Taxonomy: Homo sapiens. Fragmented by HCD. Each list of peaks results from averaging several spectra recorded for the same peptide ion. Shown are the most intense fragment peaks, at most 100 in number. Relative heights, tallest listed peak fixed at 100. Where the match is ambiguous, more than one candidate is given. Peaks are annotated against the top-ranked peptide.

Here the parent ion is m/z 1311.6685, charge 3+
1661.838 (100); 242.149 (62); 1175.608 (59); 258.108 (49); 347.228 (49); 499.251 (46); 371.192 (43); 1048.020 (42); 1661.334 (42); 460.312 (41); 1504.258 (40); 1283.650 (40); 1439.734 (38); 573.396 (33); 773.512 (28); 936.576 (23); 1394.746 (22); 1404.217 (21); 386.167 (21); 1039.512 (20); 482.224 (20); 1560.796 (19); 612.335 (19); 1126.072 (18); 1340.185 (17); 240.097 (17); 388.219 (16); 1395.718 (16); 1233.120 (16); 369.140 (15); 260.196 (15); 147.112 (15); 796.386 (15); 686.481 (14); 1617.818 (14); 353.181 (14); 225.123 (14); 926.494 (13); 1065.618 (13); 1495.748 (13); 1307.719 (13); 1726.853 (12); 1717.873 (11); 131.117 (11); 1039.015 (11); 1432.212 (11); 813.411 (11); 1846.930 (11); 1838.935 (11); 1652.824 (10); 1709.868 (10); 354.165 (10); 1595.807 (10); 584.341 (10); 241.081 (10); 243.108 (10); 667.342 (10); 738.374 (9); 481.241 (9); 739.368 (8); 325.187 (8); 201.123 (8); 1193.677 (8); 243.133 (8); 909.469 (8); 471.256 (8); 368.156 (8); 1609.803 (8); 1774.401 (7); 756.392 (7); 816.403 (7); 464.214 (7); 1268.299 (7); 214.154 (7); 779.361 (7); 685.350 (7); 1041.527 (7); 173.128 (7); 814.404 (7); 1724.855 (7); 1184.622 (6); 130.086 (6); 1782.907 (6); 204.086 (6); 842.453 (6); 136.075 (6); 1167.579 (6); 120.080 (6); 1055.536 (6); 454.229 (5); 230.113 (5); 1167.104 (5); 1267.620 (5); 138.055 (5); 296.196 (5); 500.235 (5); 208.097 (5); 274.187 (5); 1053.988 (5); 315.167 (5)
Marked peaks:
- 1661.84: y28^2 13C
- 242.15: b2
- 1175.61: y19^2
- 258.11: int QE
- 347.23: y3
- 499.25: b4
- 371.19: b3
- 1048.02: y17^2
- 1661.33: y28^2
- 460.31: y4
- 1504.26: y25^2
- 1283.65: y21^2
- 1439.73: y24^2
- 573.40: y5
- 773.51: y7
- 936.58: y8
- 1404.22: y23^2
- 386.17: int QEQ
- 1039.51: y17-H2O^2 13C
- 482.22: b4-NH3
- 1560.80: y26^2
- 612.34: b5
- 1126.07: y18^2
- 1340.19: y22^2
- 240.10: int QE-H2O
- 1233.12: y20^2
- 260.20: y2
- 147.11: y1
- 796.39: b7-NH3
- 686.48: y6
- 1617.82: y27^2
- 353.18: b3-H2O
- 225.12: b2-NH3
- 926.49: b8
- 1065.62: y9
- 1495.75: y25-NH3^2
- 1307.72: y11
- 1717.87: y29^2
- 1039.02: y17-H2O^2
- 813.41: b7
- 1652.82: y28-NH3^2
- 354.17: b3-NH3
- 1595.81: y13
- 584.34: a5
- 243.11: int QN
- 481.24: b4-H2O
- 201.12: int IS
- 1193.68: y10
- 243.13: int LE
- 909.47: b8-NH3
- 471.26: a4
- 368.16: int QEQ-H2O
- 214.15: a2
- 173.13: int IS-CO
- 814.40: b7 13C
- 1724.86: y14
- 130.09: y1-NH3
- 136.08: imm. Y
- 1055.54: b9
- 230.11: int QE-CO
- 1167.10: y19-NH3^2
- 500.24: int QEIE
- 315.17: int ISN
ID: IQEQISNLEAQITDVRQEIEC(+57.02)QNQEYSLLLSIK (almost certain)
Calculated monoisotopic mass: 3931.9837 Da; Cleavages seen: 28 of 32; From protein: Keratin, type I cytoskeletal 9 (KRT9, P35527); Position in protein: 412-444; Order not shown by the fragments: I1-Q2, Q17-I19, C21-Q22